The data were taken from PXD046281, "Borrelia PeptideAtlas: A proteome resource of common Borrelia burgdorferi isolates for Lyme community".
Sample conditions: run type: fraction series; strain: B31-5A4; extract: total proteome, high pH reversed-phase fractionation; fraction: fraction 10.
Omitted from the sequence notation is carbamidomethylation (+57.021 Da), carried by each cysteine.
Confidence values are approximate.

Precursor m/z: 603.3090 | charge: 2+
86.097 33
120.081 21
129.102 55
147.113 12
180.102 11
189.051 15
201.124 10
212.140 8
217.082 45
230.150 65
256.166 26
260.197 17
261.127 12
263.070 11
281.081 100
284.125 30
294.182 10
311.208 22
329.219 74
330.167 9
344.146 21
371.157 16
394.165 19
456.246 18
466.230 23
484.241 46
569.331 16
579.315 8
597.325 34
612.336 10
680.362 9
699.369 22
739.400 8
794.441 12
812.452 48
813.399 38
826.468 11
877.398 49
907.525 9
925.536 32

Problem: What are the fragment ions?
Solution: 281.081 = y2 | 394.165 = y3 | 877.398 = y8 | 230.150 = b2 | 329.219 = b3 | 612.336 = b6 | 699.369 = b7 | 812.452 = b8 | 925.536 = b9 | 217.082 = y2-CH4SO | 263.070 = y2-H2O | 330.167 = y3-CH4SO | 813.399 = y8-CH4SO | 212.140 = b2-H2O | 311.208 = b3-H2O | 794.441 = b8-H2O | 907.525 = b9-H2O | 201.124 = int(SL) | 261.127 = int(IM(+15.99)) | 284.125 = int(PGE) | 371.157 = int(PGES) | 484.241 = int(PGESL) | 597.325 = int(PGESLI) | 86.097 = immonium L/I

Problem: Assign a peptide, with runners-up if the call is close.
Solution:
#1 TKVPGESLIM(+15.99)D, probability 99%

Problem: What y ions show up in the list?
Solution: y2, y3 and y8.

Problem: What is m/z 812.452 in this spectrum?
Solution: At m/z 812.452: b8, corresponding to the first 8 residues (TKVPGESL), charge 1+.